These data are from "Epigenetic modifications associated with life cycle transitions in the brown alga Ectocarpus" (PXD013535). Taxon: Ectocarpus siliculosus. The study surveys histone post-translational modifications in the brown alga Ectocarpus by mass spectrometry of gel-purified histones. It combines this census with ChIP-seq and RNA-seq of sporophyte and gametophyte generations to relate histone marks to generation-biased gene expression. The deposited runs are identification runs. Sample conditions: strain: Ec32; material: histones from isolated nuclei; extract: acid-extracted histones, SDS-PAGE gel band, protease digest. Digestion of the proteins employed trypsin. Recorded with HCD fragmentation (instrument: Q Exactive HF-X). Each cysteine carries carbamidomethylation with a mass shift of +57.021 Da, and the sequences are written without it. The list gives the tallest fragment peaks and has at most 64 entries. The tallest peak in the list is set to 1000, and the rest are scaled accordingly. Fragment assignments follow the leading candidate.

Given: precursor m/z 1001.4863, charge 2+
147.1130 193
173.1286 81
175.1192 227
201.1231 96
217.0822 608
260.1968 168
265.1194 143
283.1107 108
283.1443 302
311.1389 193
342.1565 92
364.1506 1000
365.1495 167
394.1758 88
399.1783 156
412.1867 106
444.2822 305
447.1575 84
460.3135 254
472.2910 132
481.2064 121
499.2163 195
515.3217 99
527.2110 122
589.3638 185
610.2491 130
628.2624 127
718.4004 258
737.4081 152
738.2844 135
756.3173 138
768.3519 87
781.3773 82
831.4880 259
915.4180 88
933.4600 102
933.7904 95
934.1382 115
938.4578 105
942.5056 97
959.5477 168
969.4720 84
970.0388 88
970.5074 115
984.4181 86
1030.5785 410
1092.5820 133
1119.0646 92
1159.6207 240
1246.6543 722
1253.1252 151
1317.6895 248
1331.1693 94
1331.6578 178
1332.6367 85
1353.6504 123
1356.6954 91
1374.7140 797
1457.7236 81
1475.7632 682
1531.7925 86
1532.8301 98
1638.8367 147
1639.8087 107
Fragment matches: y1 = 147.1130, internal SL-CO = 173.1286, internal SL = 201.1231, b2 = 217.0822, y2 = 260.1968, internal YT = 265.1194, internal FY-CO = 283.1443, internal FY = 311.1389, b3 = 364.1506, internal FYT-H2O = 394.1758, internal FYT = 412.1867, y4 = 460.3135, a4 = 499.2163, b4 = 527.2110, b5-H2O = 610.2491, b5 = 628.2624, y6 = 718.4004, b7 = 756.3173, y7 = 831.4880, y8-NH3 = 942.5056, y8 = 959.5477, y9 = 1030.5785, y10 = 1159.6207, y11 = 1246.6543, y12 = 1317.6895, y13-H2O = 1356.6954, y13 = 1374.7140, y14 = 1475.7632, y15 = 1638.8367
Peptide call: TDFYTGASEAQLEESLLK [very high, 99%]
Elemental formula: C88H136N20O33 | Calculated mass: 2000.9579 Da | Precursor mass error: +0.1 ppm | Intensity explained: 66% | Protein match: Nuclear migration protein nudC (Esi_0268_0008, D7FU75) | Order taken from the database: T1-D2, S15-L16